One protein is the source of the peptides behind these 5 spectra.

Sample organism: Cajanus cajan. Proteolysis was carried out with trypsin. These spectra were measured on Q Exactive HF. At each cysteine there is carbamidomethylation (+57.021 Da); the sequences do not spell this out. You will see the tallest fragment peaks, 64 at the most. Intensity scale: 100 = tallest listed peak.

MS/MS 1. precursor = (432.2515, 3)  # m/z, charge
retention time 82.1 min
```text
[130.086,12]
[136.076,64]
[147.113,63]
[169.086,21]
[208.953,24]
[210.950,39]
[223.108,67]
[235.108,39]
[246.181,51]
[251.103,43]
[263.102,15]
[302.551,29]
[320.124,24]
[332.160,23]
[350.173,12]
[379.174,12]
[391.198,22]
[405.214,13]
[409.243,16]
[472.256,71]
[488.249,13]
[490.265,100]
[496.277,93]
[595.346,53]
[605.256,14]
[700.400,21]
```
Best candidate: DFKVPLVSYVK (99%)
Fragment assignments: y1-NH3 = 130.086, imm(Y) = 136.076, y1 = 147.113, internal SY-CO = 223.108, a2 = 235.108, y2 = 246.181, internal SY = 251.103, b2 = 263.102, internal VSY-H2O = 332.160, internal VSY = 350.173, b3 = 391.198, y3 = 409.243, b4-H2O = 472.256, b4 = 490.265, y4 = 496.277, y5 = 595.346, b6 = 700.400

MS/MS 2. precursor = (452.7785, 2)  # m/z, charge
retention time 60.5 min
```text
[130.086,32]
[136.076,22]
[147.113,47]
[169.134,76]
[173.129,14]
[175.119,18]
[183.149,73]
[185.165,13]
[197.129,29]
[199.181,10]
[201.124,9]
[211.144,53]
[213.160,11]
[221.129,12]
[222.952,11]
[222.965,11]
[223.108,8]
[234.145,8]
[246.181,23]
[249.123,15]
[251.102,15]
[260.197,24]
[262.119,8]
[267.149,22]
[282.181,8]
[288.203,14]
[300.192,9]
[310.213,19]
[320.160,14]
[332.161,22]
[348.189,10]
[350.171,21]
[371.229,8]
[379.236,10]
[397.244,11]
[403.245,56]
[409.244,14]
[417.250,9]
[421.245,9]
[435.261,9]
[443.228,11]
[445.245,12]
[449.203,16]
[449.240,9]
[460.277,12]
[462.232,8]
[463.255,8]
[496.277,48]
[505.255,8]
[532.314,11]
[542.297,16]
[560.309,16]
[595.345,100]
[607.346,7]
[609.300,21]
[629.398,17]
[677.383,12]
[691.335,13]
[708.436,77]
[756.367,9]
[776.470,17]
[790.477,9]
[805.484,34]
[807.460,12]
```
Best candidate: VPLVSYVK (99%)
Fragment assignments: y1-NH3 = 130.086, imm(Y) = 136.076, y1 = 147.113, a2 = 169.134, internal PL-CO = 183.149, internal LV-CO = 185.165, b2 = 197.129, internal PL = 211.144, internal LV = 213.160, internal SY-CO = 223.108, y2 = 246.181, internal SY = 251.102, internal LVS-H2O = 282.181, internal LVS = 300.192, b3 = 310.213, internal VSY-H2O = 332.161, internal VSY = 350.171, internal PLVS = 397.244, y7 2+ = 403.245, y3 = 409.244, internal VSYV = 449.240, internal LVSY = 463.255, y4 = 496.277, internal PLVSY = 560.309, y5 = 595.345, y6 = 708.436, y7 = 805.484

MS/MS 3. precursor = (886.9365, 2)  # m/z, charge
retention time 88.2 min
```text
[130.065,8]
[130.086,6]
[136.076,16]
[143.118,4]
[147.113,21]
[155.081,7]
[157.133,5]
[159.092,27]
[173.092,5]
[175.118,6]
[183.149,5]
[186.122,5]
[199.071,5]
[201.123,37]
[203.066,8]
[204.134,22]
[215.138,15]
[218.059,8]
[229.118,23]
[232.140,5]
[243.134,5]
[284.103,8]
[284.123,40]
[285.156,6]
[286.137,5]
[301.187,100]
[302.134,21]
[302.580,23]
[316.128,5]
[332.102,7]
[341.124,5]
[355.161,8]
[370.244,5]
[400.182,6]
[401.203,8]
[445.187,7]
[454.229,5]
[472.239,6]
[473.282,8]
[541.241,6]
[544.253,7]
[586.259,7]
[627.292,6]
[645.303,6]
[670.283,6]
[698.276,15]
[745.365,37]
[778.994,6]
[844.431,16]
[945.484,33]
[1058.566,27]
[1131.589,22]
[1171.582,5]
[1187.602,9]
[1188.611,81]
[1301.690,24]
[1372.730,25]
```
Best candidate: DLGNWELTVGCNLPGK (99%)
Fragment assignments: y1-NH3 = 130.086, y1 = 147.113, internal PG = 155.081, imm(W) = 159.092, y2-H2O = 186.122, a2 = 201.123, y2 = 204.134, internal LT = 215.138, internal GC = 218.059, b2 = 229.118, internal EL = 243.134, internal LGN = 285.156, b3 = 286.137, y3 = 301.187, internal WE = 316.128, internal GCN = 332.102, b4 = 400.182, internal GCNL = 445.187, b5 = 586.259, b6-NH3 = 698.276, y7 = 745.365, y8 = 844.431, y9 = 945.484, y10 = 1058.566, y11 = 1187.602
Further peaks fit a co-eluting peptide: DSVVALGGQSWTVQLGR (2+), giving y1 = 175.118, b2 = 203.066, y2 = 232.140, b3 = 302.134, b4 = 401.203, b5 = 472.239, y4 = 473.282, y10 = 1131.589, y11 = 1188.611, y12 = 1301.690, y13 = 1372.730

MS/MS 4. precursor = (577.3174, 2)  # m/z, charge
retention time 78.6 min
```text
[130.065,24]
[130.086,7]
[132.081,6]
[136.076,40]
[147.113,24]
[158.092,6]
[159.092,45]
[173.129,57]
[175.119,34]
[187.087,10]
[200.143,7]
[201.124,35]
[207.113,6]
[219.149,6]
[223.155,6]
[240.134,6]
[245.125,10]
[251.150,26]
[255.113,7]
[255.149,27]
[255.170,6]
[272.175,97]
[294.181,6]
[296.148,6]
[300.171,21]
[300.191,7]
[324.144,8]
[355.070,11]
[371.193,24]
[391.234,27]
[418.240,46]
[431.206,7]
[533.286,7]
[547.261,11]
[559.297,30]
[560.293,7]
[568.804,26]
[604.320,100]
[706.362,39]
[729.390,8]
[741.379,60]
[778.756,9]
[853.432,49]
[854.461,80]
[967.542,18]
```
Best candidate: WILHWGVSR (99%)
Fragment assignments: y1-NH3 = 158.092, imm(W) = 159.092, y1 = 175.119, internal LH-CO = 223.155, y2-NH3 = 245.125, internal LH = 251.150, a2 = 272.175, internal HW-CO = 296.148, b2 = 300.171, internal HW = 324.144, y6 2+ = 371.193, y4 = 418.240, precursor-NH3 2+ = 568.804, y5 = 604.320, y6 = 741.379, y7 = 854.461, y8 = 967.542
Further peaks fit a co-eluting peptide: SLVFFGNVNR (2+), giving b2 = 201.124, b3 = 300.191, y5 = 559.297, y6 = 706.362, y7 = 853.432

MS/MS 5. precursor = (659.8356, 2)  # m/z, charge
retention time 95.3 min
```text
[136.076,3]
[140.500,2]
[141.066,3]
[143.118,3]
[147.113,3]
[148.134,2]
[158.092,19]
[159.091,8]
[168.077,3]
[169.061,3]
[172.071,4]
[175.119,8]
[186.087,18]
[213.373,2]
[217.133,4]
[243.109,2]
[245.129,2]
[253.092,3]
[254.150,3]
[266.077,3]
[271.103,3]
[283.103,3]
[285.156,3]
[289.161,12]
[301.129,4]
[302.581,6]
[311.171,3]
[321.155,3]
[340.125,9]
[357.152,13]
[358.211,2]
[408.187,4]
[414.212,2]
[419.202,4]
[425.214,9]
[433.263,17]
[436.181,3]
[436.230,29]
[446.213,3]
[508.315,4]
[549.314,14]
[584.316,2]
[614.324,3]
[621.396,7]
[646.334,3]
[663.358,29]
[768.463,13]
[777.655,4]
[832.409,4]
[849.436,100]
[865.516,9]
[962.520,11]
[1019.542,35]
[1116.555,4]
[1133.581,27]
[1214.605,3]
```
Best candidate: NANGIWNIFGGR (99%)
Fragment assignments: a2 = 158.092, imm(W) = 159.091, b2-H2O = 168.077, b2-NH3 = 169.061, internal NG = 172.071, y1 = 175.119, b2 = 186.087, internal ANG = 243.109, b3-NH3 = 283.103, internal NGI = 285.156, y3 = 289.161, internal WN = 301.129, b4-NH3 = 340.125, b4 = 357.152, internal IWN = 414.212, y4-NH3 = 419.202, y4 = 436.230, y5 = 549.314, y6-NH3 = 646.334, y6 = 663.358, y7-NH3 = 832.409, y7 = 849.436, y8 = 962.520, y9 = 1019.542, y10-NH3 = 1116.555, y10 = 1133.581

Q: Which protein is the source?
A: alpha-amylase (KK1_014835, A0A151SX92).

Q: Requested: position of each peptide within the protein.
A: DLGNWELTVGCNLPGK (121-136), WILHWGVSR (137-145), DFKVPLVSYVK (224-234), VPLVSYVK (227-234), NANGIWNIFGGR (633-644).

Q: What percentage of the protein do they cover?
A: In residues: 48 of 946, or 5%.